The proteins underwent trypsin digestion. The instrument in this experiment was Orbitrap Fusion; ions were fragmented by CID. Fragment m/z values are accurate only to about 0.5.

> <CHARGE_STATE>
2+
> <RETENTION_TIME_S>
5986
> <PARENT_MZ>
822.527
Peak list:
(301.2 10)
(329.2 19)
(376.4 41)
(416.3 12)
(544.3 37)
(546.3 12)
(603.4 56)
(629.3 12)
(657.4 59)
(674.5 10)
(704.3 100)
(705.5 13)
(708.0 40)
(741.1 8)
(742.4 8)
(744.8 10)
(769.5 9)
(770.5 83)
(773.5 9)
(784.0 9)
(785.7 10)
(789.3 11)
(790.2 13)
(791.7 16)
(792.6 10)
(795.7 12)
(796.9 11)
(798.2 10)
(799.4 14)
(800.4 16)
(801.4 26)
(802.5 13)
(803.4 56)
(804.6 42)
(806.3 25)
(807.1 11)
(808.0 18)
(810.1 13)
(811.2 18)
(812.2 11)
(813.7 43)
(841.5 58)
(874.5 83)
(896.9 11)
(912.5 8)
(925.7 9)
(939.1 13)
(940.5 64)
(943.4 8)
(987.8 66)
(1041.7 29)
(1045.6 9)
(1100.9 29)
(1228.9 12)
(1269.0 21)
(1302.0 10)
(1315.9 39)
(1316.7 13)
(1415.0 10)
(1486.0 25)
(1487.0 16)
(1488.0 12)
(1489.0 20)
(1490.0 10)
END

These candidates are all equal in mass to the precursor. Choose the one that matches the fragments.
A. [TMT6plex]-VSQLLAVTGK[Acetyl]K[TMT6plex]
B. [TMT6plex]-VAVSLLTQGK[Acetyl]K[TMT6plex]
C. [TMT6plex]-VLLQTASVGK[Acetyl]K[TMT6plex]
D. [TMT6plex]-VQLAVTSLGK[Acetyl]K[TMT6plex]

[TMT6plex]-VSQLLAVTGK[Acetyl]K[TMT6plex], listed as A. Tally of matched b and y ions: 19 for A, 9 for B, 8 for C and 9 for D.

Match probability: 99%
Annotation:
y_1: 376.4
y_2: 546.3
y_3: 603.4
y_4: 704.3
y_5: 803.4
y_6: 874.5
y_7: 987.8
y_8: 1100.9
y_9: 1228.9
y_10: 1315.9
b_1: 329.2
b_2: 416.3
b_3: 544.3
b_4: 657.4
b_5: 770.5
b_6: 841.5
b_7: 940.5
b_8: 1041.7
a_1: 301.2
a_4: 629.3
precursor-H2O²⁺: 813.7
y_4 13C: 705.5
y_10 13C: 1316.7